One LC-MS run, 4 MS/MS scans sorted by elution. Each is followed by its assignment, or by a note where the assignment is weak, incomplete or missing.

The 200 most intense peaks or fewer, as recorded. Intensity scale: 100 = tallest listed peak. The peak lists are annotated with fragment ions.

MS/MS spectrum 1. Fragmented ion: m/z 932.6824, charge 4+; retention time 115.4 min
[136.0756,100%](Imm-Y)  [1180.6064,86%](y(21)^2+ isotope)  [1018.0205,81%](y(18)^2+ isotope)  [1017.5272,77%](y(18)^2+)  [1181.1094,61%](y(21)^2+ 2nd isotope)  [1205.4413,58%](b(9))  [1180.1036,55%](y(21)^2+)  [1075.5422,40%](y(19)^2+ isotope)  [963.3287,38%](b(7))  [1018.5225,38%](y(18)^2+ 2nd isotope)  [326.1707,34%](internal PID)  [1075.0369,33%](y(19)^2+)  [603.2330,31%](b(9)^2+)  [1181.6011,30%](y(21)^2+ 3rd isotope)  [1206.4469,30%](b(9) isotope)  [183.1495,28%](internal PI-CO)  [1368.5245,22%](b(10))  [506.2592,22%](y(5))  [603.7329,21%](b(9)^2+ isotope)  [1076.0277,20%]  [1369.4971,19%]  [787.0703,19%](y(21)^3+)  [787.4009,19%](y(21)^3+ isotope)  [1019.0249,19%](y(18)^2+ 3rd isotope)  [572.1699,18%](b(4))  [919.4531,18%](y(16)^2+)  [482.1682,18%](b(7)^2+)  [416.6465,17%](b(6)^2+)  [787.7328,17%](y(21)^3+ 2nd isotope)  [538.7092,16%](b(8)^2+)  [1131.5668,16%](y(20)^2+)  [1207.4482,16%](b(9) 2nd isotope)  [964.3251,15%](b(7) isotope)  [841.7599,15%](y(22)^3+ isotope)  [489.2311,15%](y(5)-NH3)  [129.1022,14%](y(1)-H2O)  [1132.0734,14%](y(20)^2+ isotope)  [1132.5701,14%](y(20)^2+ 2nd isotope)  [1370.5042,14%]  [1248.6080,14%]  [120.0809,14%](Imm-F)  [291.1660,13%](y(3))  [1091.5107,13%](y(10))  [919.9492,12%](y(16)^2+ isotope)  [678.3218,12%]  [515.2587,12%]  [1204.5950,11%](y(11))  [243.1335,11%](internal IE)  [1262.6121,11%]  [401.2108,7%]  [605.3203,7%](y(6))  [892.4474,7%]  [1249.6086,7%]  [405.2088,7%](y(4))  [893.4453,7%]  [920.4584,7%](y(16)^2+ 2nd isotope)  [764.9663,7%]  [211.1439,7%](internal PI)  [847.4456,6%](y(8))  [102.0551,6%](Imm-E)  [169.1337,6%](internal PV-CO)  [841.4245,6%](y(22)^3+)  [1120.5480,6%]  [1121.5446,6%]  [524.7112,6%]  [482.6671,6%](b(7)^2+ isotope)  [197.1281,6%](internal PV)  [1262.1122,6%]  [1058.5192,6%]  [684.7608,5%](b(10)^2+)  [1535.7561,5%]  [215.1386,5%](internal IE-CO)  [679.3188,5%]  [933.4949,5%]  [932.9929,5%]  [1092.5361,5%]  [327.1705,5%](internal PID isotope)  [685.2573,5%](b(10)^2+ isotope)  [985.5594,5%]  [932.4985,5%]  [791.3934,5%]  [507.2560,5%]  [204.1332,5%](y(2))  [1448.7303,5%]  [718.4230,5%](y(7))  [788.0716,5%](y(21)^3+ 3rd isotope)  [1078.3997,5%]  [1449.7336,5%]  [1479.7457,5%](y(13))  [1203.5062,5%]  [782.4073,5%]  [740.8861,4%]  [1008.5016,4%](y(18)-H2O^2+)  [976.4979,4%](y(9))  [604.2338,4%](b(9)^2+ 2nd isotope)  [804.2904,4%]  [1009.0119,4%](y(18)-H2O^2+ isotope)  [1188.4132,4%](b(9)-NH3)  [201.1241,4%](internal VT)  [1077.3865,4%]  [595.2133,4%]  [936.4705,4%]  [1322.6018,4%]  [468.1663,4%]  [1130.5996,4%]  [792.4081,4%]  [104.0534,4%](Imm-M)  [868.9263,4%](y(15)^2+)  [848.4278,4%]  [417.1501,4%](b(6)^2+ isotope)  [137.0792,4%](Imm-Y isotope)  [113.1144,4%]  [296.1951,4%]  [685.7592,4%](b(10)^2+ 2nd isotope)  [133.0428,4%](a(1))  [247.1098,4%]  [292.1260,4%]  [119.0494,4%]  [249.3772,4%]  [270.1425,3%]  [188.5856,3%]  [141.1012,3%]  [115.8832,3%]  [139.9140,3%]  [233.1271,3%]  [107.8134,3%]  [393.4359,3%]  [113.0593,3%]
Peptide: C[+57.0215]C[+57.0215]NHPYMIEYPIDPVTQEFKIDEELVTNSGK isolated at M+1 (prob. 0.99)
Theoretical neutral mass: 3725.7052 Da | Matched intensity: 81% | Source protein: Lymphocyte-specific helicase (Hells, Q60848) | Residues the ladder does not order: C1-H4, P5-Y6, P14-V15, Q17-E18, F19-K20, G30-K31

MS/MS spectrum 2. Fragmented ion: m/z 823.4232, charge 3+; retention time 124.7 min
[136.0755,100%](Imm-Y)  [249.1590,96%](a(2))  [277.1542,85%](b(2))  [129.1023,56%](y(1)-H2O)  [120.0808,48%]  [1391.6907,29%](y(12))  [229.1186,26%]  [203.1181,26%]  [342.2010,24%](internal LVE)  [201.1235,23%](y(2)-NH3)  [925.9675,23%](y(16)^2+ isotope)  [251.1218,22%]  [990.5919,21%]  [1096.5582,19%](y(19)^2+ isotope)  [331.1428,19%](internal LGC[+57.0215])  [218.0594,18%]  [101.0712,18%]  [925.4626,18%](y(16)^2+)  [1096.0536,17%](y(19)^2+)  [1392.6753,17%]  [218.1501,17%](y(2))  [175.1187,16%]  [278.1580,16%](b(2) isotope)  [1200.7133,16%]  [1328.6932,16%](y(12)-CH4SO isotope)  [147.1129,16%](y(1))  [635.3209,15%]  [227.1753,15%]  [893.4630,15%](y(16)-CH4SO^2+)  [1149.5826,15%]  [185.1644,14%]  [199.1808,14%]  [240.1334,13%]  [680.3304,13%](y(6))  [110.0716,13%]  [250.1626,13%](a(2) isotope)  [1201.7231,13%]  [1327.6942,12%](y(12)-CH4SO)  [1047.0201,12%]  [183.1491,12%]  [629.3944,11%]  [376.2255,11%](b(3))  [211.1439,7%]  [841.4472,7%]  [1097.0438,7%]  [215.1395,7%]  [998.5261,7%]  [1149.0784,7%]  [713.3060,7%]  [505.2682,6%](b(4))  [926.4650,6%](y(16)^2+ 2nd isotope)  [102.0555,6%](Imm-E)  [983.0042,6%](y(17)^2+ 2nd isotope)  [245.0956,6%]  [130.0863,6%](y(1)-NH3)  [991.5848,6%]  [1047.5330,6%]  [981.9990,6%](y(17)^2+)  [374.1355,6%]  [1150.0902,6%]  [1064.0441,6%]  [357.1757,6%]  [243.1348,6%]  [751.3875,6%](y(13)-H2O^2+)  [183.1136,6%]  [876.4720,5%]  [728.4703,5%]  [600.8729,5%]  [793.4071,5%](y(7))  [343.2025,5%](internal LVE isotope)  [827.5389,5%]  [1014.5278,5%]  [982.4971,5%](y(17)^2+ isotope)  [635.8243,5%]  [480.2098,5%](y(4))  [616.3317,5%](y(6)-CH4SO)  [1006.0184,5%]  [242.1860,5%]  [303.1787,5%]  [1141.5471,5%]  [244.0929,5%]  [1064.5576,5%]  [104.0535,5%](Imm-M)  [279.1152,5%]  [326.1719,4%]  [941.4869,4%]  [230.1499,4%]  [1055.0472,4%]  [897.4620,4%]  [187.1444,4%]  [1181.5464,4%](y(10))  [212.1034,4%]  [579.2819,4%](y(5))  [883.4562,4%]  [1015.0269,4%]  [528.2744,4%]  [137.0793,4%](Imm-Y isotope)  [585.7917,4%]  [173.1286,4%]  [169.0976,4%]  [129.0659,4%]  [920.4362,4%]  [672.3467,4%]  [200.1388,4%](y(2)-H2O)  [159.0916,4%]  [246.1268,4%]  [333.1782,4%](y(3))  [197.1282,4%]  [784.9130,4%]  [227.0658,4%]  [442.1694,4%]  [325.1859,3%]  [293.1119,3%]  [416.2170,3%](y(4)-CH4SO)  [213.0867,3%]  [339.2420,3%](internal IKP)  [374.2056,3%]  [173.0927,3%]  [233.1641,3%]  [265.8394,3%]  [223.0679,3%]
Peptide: YLVELGC[+57.0215]IKPLC[+57.0215]DLLTVM[+15.9949]DAK isolated at M+1 (prob. 0.99)
Theoretical neutral mass: 2466.2572 Da | Matched intensity: 53% | Source protein: Importin subunit alpha-5 (Kpna1, Q60960) | Residues the ladder does not order: Y1-L2, G6-K9, P10-L11, C12-L14

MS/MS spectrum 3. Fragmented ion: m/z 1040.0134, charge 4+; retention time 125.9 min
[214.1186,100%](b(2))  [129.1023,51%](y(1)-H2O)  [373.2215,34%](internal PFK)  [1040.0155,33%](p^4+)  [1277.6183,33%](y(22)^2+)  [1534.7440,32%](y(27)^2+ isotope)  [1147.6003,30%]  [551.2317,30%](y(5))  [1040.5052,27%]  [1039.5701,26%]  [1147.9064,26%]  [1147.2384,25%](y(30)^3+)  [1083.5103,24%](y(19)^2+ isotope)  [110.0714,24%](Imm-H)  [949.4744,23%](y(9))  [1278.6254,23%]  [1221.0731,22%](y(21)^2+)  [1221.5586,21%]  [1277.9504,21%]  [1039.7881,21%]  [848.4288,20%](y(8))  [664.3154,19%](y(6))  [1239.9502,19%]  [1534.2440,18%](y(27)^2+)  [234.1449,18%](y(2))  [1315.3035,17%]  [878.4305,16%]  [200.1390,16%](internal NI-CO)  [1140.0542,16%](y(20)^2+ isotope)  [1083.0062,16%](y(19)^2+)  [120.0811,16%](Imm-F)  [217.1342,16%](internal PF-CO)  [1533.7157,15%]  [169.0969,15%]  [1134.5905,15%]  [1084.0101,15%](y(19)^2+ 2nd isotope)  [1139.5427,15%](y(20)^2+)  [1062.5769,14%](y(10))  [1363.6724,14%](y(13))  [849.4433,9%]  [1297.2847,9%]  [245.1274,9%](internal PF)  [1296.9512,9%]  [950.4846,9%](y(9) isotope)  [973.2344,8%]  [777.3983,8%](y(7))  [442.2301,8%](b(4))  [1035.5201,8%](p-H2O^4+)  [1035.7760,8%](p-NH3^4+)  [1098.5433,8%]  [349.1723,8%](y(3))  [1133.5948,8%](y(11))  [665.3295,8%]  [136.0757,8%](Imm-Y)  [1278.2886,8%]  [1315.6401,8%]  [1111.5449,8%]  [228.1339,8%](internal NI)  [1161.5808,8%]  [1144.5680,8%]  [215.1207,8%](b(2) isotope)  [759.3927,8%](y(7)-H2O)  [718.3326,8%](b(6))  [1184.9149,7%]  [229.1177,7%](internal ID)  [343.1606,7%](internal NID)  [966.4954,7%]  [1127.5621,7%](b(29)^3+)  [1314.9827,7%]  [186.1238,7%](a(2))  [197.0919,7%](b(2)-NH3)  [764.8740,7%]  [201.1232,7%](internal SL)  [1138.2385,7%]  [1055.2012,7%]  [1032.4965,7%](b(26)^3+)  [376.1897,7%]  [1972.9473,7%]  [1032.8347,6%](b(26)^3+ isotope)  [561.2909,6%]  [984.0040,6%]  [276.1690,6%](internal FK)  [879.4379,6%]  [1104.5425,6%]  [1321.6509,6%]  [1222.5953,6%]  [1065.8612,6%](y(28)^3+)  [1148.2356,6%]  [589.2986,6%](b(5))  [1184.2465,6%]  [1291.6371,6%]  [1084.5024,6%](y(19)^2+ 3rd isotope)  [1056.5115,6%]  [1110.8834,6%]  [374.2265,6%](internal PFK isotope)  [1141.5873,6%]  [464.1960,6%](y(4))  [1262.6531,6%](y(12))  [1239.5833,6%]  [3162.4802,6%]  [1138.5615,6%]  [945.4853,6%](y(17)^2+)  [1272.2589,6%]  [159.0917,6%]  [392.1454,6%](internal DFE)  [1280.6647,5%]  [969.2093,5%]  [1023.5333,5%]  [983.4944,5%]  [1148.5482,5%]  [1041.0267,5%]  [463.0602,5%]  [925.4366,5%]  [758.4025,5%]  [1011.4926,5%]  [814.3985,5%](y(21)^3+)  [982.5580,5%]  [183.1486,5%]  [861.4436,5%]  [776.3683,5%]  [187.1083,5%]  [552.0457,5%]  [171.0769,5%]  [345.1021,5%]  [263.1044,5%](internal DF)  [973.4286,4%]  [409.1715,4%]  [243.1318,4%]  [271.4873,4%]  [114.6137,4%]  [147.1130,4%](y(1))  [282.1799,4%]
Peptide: VNIDFEPFKPIN[+0.9840]TSLYLC[+57.0215]DNKFHTEALTALLSDDSK (prob. 0.75)

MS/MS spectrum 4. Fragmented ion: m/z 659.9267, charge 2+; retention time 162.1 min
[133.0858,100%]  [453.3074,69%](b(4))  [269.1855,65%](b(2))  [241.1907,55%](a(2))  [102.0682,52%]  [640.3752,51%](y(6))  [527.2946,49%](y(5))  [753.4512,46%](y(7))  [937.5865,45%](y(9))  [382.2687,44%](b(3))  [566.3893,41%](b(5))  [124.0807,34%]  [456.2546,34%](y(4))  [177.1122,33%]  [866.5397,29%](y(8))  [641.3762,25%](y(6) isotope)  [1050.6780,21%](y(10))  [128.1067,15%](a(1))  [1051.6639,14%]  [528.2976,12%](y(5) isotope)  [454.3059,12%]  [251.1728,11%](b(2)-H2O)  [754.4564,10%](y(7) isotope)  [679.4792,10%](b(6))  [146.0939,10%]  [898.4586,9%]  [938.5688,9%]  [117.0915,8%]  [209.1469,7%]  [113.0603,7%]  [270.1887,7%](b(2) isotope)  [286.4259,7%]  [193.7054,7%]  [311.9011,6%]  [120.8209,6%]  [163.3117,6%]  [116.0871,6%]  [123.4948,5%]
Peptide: [+42.0106]-LLLALLLAPSPR (prob. 0.90)
Theoretical neutral mass: 1317.8384 Da | Precursor mass error: +0.3 ppm | Matched intensity: 65% | Source protein: Proline-, glutamic acid- and leucine-rich protein 1 (Pelp1, Q9DBD5) | Residues the ladder does not order: L1-L2, P9-R12

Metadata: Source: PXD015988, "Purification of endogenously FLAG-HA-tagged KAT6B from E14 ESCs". Sample from Mus musculus. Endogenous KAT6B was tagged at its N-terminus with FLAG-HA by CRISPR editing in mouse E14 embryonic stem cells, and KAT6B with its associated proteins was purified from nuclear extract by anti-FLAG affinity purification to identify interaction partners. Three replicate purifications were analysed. Conditions of this sample: strain: E14 embryonic stem cells; material: nuclear extract; genotype: endogenous N-terminal FLAG-HA-tagged Kat6b; treatment: FLAG affinity purification, bait KAT6B; extract: anti-FLAG pull-down eluate, in-gel trypsin digest. For digestion, trypsin was used. Data were collected with HCD fragmentation on Orbitrap Fusion Lumos.